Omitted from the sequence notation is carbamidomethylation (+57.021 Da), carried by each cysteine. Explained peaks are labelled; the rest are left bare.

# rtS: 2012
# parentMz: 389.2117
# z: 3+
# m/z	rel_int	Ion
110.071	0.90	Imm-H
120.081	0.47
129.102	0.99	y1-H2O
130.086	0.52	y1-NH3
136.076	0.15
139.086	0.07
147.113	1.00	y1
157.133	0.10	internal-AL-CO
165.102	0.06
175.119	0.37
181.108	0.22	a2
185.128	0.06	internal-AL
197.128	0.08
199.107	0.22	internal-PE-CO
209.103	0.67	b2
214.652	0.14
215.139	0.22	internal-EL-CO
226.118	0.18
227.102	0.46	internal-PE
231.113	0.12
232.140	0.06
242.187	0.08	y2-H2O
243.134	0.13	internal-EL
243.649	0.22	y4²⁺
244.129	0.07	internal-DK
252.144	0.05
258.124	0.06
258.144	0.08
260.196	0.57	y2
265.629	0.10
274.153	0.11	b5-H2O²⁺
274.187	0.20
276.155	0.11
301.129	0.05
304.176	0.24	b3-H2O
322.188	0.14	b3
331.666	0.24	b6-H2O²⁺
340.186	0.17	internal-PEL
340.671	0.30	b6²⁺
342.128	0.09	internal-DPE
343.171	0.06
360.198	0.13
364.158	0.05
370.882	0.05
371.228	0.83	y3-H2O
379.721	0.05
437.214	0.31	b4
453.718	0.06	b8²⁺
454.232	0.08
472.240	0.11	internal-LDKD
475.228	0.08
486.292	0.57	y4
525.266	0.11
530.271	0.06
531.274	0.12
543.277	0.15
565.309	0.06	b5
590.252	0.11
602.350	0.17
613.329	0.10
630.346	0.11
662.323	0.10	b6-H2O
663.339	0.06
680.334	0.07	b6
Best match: HALDKDPELK (prob. 99%)
Modifications: none
Formula: C51H84N14O17
Precursor error: -0.5 ppm
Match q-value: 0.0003
Measured neutral mass: 1164.613 Da
Order not shown by the fragments: H1-A2, P7-E8

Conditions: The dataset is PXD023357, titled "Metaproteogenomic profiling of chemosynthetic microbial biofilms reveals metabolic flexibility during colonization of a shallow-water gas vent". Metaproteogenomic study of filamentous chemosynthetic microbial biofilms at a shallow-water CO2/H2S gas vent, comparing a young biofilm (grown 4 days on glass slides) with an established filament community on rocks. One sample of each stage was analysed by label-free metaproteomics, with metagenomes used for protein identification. Conditions of this sample: organism: microbial mat metagenome (Epsilon- and Gammaproteobacteria); material: filamentous microbial biofilm; setting: shallow-water marine gas vent, about 3 m depth; extract: total protein, Laemmli buffer and urea, in-gel trypsin digest; method: label-free nanoLC-MS/MS, C18, Q Exactive HF, data-dependent acquisition. Protease: trypsin.